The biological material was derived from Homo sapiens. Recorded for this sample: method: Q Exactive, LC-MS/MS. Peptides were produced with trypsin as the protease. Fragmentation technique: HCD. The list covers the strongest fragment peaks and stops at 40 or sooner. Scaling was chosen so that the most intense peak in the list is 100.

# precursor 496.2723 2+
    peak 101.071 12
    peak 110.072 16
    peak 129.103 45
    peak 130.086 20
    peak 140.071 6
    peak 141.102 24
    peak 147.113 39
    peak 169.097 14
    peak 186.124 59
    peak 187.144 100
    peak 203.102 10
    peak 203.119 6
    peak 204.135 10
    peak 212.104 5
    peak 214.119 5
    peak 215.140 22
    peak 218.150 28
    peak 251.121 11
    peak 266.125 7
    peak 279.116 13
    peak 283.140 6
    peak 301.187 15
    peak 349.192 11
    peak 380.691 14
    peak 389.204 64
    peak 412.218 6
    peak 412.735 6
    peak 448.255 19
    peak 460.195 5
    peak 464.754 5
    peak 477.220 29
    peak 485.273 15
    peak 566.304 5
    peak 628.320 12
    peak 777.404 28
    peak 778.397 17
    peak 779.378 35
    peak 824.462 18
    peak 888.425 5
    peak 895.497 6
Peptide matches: {"TIPNHQPGK": 0.99}
Mods: none
Chemical formula: C43H70N14O13
Explained intensity: 65%
Cleavages seen: 5 of 8
From protein: Ubiquinone biosynthesis O-methyltransferase, mitochondrial (COQ3, Q9NZJ6)
Location: 135-143
Taxon: Homo sapiens
Observed mass: 990.530 Da
Explained peaks:
    peak 101.071 12 "Imm-Q"
    peak 110.072 16 "Imm-H"
    peak 129.103 45 "y1-H2O"
    peak 130.086 20 "y1-NH3"
    peak 140.071 6 "?"
    peak 141.102 24 "?"
    peak 147.113 39 "y1"
    peak 169.097 14 "?"
    peak 186.124 59 "y2-H2O"
    peak 187.144 100 "a2"
    peak 203.102 10 "?"
    peak 203.119 6 "?"
    peak 204.135 10 "y2"
    peak 212.104 5 "int PN"
    peak 214.119 5 "?"
    peak 215.140 22 "b2"
    peak 218.150 28 "?"
    peak 251.121 11 "?"
    peak 266.125 7 "int HQ"
    peak 279.116 13 "?"
    peak 283.140 6 "int QPG"
    peak 301.187 15 "y3"
    peak 349.192 11 "?"
    peak 380.691 14 "y7-NH3 2+"
    peak 389.204 64 "y7 2+"
    peak 412.218 6 "y4-NH3"
    peak 412.735 6 "?"
    peak 448.255 19 "?"
    peak 460.195 5 "?"
    peak 464.754 5 "?"
    peak 477.220 29 "int PNHQ"
    peak 485.273 15 "?"
    peak 566.304 5 "y5"
    peak 628.320 12 "?"
    peak 777.404 28 "y7"
    peak 778.397 17 "?"
    peak 779.378 35 "?"
    peak 824.462 18 "?"
    peak 888.425 5 "?"
    peak 895.497 6 "?"